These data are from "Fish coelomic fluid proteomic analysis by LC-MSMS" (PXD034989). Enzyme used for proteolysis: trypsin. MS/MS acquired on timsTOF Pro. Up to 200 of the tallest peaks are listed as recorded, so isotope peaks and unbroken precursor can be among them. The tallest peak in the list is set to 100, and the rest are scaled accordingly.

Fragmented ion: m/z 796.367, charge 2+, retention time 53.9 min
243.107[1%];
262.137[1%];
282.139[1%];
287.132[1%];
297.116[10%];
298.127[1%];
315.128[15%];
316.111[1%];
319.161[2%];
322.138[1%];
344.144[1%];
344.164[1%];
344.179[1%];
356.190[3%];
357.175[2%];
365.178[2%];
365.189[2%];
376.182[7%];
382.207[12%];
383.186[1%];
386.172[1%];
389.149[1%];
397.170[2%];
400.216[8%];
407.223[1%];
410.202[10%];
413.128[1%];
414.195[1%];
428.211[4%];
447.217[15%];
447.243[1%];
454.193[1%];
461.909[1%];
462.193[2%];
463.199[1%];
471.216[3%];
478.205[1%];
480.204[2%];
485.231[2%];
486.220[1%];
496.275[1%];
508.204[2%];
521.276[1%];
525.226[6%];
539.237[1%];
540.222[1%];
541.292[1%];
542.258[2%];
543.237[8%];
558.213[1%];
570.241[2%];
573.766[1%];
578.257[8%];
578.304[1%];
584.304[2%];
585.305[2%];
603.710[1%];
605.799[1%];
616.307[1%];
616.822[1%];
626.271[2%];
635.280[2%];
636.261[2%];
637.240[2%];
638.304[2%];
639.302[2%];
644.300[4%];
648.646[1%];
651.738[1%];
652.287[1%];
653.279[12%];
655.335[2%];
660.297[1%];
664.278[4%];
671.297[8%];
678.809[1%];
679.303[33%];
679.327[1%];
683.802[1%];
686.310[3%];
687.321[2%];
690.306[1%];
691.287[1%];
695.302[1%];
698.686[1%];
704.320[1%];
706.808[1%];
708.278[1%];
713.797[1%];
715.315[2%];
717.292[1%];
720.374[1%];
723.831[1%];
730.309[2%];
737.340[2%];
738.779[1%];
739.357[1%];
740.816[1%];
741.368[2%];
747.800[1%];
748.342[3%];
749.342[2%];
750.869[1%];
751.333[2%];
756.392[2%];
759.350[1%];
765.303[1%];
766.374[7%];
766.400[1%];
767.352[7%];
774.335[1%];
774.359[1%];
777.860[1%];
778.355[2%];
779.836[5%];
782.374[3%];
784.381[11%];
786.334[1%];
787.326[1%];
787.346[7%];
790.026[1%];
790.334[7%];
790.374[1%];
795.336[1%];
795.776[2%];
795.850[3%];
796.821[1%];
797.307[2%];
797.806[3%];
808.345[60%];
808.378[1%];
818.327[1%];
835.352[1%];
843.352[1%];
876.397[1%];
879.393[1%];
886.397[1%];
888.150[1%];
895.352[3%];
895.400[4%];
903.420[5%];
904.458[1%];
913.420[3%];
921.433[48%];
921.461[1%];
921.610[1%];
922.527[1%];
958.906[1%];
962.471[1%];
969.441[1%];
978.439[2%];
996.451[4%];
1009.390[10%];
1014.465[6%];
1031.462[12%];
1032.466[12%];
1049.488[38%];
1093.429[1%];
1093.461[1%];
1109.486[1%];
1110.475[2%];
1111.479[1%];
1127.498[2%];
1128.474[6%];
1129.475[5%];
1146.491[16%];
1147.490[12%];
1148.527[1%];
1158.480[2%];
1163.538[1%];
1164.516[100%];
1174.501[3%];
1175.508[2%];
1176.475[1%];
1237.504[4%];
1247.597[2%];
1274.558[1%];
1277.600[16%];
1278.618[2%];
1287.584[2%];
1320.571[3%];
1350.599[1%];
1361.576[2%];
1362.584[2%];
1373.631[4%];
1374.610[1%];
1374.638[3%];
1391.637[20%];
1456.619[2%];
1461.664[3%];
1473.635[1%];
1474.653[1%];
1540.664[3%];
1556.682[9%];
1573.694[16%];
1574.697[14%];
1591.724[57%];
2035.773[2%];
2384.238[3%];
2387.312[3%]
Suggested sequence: EANIDQLETMAGGDK
P(correct): 99%
Lower-ranked matches: none found
Modified residues: none; Molecular formula: C64H106N18O27S; Share of listed intensity explained: 64%; Bonds covered: 12 of 14; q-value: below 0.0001; Stretches of unproven order: E1-A2, D14-K15
Labelled peaks:
262.137  y2
287.132  a3
297.116  b3-H2O
315.128  b3
319.161  y3
344.179  internal LET
357.175  internal IDQ
376.182  y4
400.216  a4
410.202  b4-H2O
414.195  internal ANID
428.211  b4
447.217  y5
471.216  internal NIDQ
486.220  internal DQLE
525.226  b5-H2O
543.237  b5
578.257  y6
653.279  b6-H2O
671.297  b6
679.303  y7
766.374  b7-H2O
767.352  b7-NH3
784.381  b7
790.334  y8-H2O
808.345  y8
903.420  y9-H2O
913.420  b8
921.433  y9
996.451  b9-H2O
1014.465  b9
1032.466  y10-NH3
1049.488  y10
1127.498  b10-H2O
1128.474  b10-NH3
1129.475  b10-NH3+i
1164.516  y11
1277.600  y12
1373.631  y13-H2O
1374.610  y13-NH3
1374.638  y13-H2O+i
1391.637  y13
1591.724  precursor